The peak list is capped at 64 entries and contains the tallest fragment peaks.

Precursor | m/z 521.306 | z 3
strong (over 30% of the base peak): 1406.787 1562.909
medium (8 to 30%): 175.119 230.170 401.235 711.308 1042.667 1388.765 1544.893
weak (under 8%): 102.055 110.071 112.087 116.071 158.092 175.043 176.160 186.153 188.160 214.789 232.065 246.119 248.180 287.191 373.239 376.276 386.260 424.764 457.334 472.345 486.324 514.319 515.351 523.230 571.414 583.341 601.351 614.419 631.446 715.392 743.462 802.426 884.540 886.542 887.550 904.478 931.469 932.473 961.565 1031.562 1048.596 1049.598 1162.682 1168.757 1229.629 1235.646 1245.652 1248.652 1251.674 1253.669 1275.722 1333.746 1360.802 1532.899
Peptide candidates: {"(+229.16)-GNLSNSEVK(+229.16)R": "99%"}
Molecular formula: C60[13C]8H118N18[15N]2O21 | Intensity explained: 24% | Cleavages seen: 8 of 9 | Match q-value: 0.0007 | From protein: Tumor necrosis factor alpha-induced protein 2 (TNFAIP2, Q03169) | Neutral mass: 1560.896 Da | Order not fixed by the main ion series: V8-K9
Fragment matches:
- E immonium, 102.06
- R-NH3 immonium, 112.09
- y1-NH3, 158.09
- y1, 175.12
- intact tag, 230.17
- b1, 287.19
- a2, 373.24
- b2, 401.24
- a3, 486.32
- b3, 514.32
- y2-NH3, 515.35
- b4-H2O, 583.34
- b4, 601.35
- y3-NH3, 614.42
- y3, 631.45
- b5, 715.39
- y4-NH3, 743.46
- b6, 802.43
- b7, 931.47
- y6, 961.57
- y7-NH3, 1031.56
- y7, 1048.60
- y9, 1275.72

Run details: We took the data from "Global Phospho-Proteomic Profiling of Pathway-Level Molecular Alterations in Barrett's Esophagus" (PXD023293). This one is from Homo sapiens. The sample: material: esophageal biopsy; multiplexed: Barrett's esophagus, paired adjacent normal and non-Barrett's control biopsies. The proteins underwent trypsin digestion. MS used: Q Exactive HF-X. Note that fragments of known charge are reported as if singly charged.